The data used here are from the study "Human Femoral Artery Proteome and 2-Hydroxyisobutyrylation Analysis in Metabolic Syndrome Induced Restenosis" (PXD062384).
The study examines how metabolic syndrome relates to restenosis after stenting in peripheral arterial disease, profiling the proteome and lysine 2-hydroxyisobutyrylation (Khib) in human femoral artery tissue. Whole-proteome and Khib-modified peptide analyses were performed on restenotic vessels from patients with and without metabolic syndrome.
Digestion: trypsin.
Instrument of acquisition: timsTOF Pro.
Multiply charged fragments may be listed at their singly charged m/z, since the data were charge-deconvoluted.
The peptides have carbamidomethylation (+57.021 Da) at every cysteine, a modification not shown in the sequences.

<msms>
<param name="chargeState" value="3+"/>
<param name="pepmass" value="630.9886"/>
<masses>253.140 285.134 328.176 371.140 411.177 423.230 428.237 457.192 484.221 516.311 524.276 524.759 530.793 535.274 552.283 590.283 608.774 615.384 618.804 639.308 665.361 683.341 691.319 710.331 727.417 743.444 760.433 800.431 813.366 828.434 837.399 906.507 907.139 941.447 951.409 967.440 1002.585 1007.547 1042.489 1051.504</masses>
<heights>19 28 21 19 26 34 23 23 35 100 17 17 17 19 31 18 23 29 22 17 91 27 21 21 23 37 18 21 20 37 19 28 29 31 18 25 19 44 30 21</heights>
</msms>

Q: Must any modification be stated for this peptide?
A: The answer is no.

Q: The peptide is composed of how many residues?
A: Peptide length = 16 residues.

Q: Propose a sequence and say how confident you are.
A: HFQAPTMATYQVVELR 99%

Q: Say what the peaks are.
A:
m/z 285.13: b2
m/z 484.22: b4
m/z 516.31: y4
m/z 530.79: y9-H2O^2
m/z 615.38: y5
m/z 743.44: y6
m/z 813.37: b7
m/z 906.51: y7
m/z 967.44: b9-H2O
m/z 1007.55: y8

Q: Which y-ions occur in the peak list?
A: y4, y5, y6, y7 and y8.